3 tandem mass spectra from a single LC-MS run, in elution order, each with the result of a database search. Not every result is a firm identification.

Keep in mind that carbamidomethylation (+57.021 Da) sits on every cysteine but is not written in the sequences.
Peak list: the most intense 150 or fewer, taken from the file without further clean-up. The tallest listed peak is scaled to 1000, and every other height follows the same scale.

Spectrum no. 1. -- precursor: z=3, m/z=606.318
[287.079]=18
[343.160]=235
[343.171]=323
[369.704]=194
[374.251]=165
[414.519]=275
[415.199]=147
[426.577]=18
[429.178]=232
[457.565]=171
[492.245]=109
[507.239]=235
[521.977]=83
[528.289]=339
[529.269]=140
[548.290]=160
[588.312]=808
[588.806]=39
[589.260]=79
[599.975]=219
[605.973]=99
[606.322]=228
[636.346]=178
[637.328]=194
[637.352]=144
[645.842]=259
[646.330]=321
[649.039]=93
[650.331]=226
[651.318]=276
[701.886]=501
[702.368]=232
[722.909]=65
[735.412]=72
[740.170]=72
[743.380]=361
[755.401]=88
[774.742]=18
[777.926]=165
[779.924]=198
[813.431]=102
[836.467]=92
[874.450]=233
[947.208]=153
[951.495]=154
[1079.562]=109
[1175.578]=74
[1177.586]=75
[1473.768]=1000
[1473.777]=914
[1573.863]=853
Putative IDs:
  N[+0.9840]QVALNPQNTVFDAKR as its M+1 isotope, 0.70
  N[+0.9840]QVALNPQN[+0.9840]TVFDAKR, 0.05
  NQVALNPQN[+0.9840]TVFDAKR as its M+1 isotope, 0.05
Interpreted peaks (first sequence): b3 = 343.160 | y3 = 374.251 | y10^2+ = 588.312 | prec-H2O^3+ = 599.975 | y5 = 636.346 | y5 isotope = 637.352 | y12^2+ = 701.886 | y6 = 735.412 | y14-H2O^2+ = 777.926 | y7 = 836.467 | y13 = 1473.777

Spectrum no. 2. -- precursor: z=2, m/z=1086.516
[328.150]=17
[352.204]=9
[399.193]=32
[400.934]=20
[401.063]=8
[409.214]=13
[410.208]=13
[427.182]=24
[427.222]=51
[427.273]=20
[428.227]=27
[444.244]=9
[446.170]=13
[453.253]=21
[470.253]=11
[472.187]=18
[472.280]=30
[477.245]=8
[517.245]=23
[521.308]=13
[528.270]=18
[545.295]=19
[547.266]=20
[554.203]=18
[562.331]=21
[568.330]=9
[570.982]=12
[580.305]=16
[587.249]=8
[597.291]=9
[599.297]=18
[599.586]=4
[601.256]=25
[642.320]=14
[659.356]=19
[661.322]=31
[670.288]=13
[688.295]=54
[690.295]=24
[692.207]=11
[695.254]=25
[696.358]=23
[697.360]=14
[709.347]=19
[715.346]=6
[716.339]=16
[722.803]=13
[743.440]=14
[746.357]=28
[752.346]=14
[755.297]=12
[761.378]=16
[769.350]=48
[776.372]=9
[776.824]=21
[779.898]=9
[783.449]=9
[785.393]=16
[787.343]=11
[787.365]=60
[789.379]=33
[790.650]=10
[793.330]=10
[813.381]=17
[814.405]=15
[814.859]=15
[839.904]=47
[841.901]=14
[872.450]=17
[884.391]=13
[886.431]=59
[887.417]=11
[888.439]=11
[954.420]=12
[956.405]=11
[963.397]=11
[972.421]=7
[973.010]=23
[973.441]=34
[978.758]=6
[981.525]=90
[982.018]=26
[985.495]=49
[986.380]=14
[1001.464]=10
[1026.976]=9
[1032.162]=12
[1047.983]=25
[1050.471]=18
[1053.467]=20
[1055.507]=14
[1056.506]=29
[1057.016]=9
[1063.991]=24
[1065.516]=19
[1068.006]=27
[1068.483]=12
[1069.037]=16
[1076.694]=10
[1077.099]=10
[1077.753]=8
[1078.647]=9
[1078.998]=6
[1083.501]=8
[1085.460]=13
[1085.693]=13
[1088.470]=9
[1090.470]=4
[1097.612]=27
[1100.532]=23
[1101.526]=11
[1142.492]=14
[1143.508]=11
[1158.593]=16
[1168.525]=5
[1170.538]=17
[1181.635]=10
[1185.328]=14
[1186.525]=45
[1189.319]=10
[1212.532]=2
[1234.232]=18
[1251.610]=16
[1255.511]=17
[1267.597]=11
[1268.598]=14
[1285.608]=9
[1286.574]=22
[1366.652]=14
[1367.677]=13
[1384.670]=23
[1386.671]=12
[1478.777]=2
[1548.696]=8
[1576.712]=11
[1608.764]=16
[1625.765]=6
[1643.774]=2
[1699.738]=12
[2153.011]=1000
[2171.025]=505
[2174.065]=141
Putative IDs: no reliable match

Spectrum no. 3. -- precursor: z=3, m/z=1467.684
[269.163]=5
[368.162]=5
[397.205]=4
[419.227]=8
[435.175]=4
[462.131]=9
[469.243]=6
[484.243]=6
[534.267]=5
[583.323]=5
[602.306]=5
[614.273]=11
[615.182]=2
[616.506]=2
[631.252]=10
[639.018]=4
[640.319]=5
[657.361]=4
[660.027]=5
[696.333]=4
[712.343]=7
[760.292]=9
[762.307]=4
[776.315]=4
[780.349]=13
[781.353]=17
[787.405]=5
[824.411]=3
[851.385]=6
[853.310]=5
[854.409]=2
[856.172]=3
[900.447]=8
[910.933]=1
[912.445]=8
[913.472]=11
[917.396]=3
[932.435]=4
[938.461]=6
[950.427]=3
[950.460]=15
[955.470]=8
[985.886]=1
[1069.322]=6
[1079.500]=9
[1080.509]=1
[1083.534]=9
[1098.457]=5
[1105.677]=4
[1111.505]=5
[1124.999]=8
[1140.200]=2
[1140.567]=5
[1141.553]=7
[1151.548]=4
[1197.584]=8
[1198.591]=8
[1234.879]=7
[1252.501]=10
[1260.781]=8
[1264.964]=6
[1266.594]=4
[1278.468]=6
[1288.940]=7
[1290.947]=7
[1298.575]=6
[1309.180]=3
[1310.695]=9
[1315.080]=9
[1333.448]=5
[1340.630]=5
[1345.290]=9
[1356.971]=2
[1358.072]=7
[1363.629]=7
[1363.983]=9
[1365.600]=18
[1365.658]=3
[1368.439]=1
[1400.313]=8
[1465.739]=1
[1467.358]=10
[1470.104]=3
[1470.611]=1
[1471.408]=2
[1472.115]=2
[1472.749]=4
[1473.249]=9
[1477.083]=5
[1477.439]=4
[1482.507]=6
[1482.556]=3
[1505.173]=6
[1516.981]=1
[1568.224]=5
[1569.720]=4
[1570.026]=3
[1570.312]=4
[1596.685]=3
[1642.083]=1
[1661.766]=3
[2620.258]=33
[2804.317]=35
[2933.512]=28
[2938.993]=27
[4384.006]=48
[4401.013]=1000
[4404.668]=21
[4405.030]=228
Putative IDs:
  GFYPSDIAVEWESN[+0.9840]GQPENN[+0.9840]YKTTPPVLDSDGSFFLYSK, 0.20
  GFYPSDIAVEWESN[+0.9840]GQPEN[+0.9840]NYKTTPPVLDSDGSFFLYSK, 0.20
  GFYPSDIAVEWESN[+0.9840]GQPENNYKTTPPVLDSDGSFFLYSK as its M+1 isotope, 0.10
  GFYPSDIAVEWESNGQPENN[+0.9840]YKTTPPVLDSDGSFFLYSK as its M+1 isotope, 0.05
Interpreted peaks (first sequence): b3 = 368.162 | y3 = 397.205 | y5 = 657.361 | b7 = 780.349 | y6-NH3 = 787.405 | b8 = 851.385 | b9-H2O = 932.435 | b9 = 950.460 | b10 = 1079.500 | b10 isotope = 1080.509 | y20^2+ = 1140.567 | y21^2+ = 1197.584 | b23^2+ = 1315.080 | y36^3+ = 1345.290 | b24^2+ = 1365.600 | y24-H2O^2+ = 1365.658 | b14 = 1596.685 | y29^2+ = 1661.766 | y23 = 2620.258 | prec = 4401.013

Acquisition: The digesting enzyme was trypsin. MS used: Q Exactive.